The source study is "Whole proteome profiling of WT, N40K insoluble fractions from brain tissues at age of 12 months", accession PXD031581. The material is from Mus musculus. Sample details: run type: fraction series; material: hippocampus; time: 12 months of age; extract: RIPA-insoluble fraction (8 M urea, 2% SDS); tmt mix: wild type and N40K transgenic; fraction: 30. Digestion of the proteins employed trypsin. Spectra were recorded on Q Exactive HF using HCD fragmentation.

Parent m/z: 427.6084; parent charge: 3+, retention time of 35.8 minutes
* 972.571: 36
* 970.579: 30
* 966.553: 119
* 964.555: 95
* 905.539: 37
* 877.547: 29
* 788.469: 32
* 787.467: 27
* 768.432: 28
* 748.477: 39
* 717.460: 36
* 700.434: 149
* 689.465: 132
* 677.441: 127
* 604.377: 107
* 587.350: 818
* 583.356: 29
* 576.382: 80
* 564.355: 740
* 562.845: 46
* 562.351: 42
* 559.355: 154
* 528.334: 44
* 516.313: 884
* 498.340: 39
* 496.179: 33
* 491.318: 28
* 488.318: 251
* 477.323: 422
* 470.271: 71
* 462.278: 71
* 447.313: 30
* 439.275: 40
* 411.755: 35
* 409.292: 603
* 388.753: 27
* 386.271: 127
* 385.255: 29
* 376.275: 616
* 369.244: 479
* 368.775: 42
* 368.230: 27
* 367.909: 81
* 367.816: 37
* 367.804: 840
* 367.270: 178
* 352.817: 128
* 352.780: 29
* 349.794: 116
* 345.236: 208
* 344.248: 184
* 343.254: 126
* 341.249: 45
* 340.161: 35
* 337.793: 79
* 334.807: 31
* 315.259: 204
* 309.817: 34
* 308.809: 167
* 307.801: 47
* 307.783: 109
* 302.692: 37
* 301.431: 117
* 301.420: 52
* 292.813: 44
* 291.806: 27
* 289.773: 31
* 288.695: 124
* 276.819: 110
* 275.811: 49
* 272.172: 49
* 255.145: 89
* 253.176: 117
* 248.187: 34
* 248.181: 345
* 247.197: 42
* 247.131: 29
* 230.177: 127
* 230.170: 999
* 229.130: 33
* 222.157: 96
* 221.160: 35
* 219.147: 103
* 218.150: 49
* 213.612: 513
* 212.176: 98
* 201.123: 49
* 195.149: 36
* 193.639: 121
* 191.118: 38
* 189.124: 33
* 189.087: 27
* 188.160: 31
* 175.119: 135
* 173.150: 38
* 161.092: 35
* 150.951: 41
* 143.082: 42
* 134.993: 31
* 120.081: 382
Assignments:
y(1) +K(tmt) 376.275
y(2) +T 477.323
y(3) +S 564.355
y(4) +L 677.441
y(5) +A 748.477
b(1) +(tmt)-R 386.271
b(1)^2+ 193.639
b(3) +FA 604.377
b(3)^2+ 302.692
b(4) +L 717.460
b(6) +ST 905.539
y(6)-H2O^2+ 439.275
b(2)-NH3 516.313
b(3)-NH3 587.350
b(4)-NH3 700.434
b(5)-NH3 787.467
a(3) 576.382
a(4) 689.465
a(6) 877.547
immonium F 120.081
tag ion 230.170
Proposed peptide: (tmt)-RFALSTK(tmt)
Match probability: 99%
Molecular formula: C53[13C]8H103N13[15N]2O14
Calculated monoisotopic mass: 1279.8018 Da
Share of listed intensity explained: 43%
Bond coverage: 6 of 6
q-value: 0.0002
Neutral mass: 1279.803 Da
Residues the ladder does not order: none